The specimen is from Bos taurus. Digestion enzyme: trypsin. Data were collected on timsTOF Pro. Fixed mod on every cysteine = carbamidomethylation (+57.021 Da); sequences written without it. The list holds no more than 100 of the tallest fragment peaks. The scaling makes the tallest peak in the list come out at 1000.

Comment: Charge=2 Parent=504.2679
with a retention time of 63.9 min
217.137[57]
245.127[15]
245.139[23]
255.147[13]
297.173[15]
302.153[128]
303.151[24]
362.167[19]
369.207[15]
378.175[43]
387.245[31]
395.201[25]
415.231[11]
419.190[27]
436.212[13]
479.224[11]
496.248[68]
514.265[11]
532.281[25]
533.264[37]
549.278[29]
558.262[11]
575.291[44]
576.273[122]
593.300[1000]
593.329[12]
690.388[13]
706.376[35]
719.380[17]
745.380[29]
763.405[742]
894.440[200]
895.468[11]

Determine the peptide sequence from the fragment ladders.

The precursor, m/z 504.2679 with charge state 2+, has neutral mass 1006.521 Da.

Start at 19.018 (water plus a proton) and follow the y series from the C-terminus:
y(n) 395.201: +376.183 = a stretch that the mass alone does not identify
y(n) 496.248: +101.047 = T
y(n) 593.300: +97.052 = P
y(n) 706.376: +113.076 = L/I
y(n) 763.405: +57.029 = G
y(n) 894.440: +131.035 = M
Difference between MH+ and the last y ion: 113.09 = L/I

In the b series, reading runs from the N-terminus and begins at a proton (1.007):
b2 245.127: +244.120 = possibly F + P, or L/I + M (order not shown)
b3 302.153: +57.026 = G
b4 415.231: +113.078 = L/I

The steps fix LMGLPT[gap 376.183], where a mass stands for residues that they leave open. L stands for leucine or isoleucine, which have the same mass.

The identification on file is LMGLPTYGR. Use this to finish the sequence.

The gap of 376.183 is YGR, calculated 376.186.
Its calculated mass is 1006.527 Da, and the precursor gives 1006.521.

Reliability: almost certain
Peaks accounted for:
| m/z | ion |
|---|---|
| 217.137 | a2 |
| 245.127 | b2 |
| 302.153 | b3 |
| 362.167 | internal PTY |
| 378.175 | y3-NH3 |
| 395.201 | y3 |
| 415.231 | b4 |
| 419.190 | internal PTYG |
| 479.224 | y4-NH3 |
| 496.248 | y4 |
| 575.291 | y5-H2O |
| 576.273 | y5-NH3 |
| 593.300 | y5 |
| 706.376 | y6 |
| 745.380 | y7-H2O |
| 763.405 | y7 |
| 894.440 | y8 |